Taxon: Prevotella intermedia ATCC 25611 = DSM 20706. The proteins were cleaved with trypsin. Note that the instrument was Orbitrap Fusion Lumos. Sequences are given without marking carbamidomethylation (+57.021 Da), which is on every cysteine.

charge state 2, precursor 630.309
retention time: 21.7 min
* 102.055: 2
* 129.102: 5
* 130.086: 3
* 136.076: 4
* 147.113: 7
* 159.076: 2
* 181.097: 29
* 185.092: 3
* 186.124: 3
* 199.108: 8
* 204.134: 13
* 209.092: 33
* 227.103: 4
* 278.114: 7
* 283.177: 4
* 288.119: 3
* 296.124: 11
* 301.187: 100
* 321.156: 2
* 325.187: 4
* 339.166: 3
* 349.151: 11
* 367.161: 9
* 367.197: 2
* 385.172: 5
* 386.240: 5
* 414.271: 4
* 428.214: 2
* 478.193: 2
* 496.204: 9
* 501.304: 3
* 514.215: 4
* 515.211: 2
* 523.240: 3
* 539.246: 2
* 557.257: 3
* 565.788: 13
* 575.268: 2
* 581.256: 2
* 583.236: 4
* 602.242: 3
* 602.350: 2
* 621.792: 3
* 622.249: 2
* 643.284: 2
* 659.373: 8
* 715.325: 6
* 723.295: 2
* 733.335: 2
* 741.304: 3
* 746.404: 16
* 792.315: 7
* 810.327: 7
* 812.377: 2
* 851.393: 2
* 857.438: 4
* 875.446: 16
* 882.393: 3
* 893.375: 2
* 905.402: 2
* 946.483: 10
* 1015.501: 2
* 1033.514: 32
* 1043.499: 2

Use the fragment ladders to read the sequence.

The 2+ precursor ion, m/z 630.309, has neutral mass 1258.603 Da.

Here is the y series, read from the C-terminus and starting from water plus a proton (19.018):
y1 147.113: +128.095 = K
y2 204.134: +57.021 = G
y3 301.187: +97.053 = P
y4 414.271: +113.084 = L/I
y5 501.304: +87.033 = S
y6 602.350: +101.046 = T
y7 659.373: +57.023 = G
y8 746.404: +87.031 = S
y9 875.446: +129.042 = E
y10 946.483: +71.037 = A
y11 1033.514: +87.031 = S
Gap between the last y ion and the whole peptide (MH+): 226.10 = a gap consistent with E + P

b ions read from the N-terminal end; the starting point is a proton (1.007):
b2 227.103: +226.096 = a gap consistent with E + P
b4 385.172: +158.069 = a gap consistent with A + S, or G + T
b5 514.215: +129.043 = E

What the steps support is [226.096]SAESGTSLPGK; they leave the rest open. Any L could be I.

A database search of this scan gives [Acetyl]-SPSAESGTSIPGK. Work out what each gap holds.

[Acetyl]-SP accounts for the 226.096 gap (calc. 226.095).
Calculated mass 1258.604 Da; observed 1258.603 Da.

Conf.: 0.85
Fragment ions: 147.113 is y1, 204.134 is y2, 301.187 is y3, 414.271 is y4, 501.304 is y5, 602.350 is y6, 659.373 is y7, 746.404 is y8, 875.446 is y9, 946.483 is y10, 1033.514 is y11, 565.788 is y12++, 227.103 is b2, 385.172 is b4, 514.215 is b5, 129.102 is y1-H2O, 130.086 is y1-NH3, 186.124 is y2-H2O, 283.177 is y3-H2O, 857.438 is y9-H2O, 1015.501 is y11-H2O, 209.092 is b2-H2O, 296.124 is b3-H2O, 367.161 is b4-H2O, 496.204 is b5-H2O, 583.236 is b6-H2O, 741.304 is b8-H2O, 102.055 is a1, 199.108 is a2, 621.792 is parent-NH3++, 159.076 is int SA, 185.092 is int PS, 288.119 is int SAE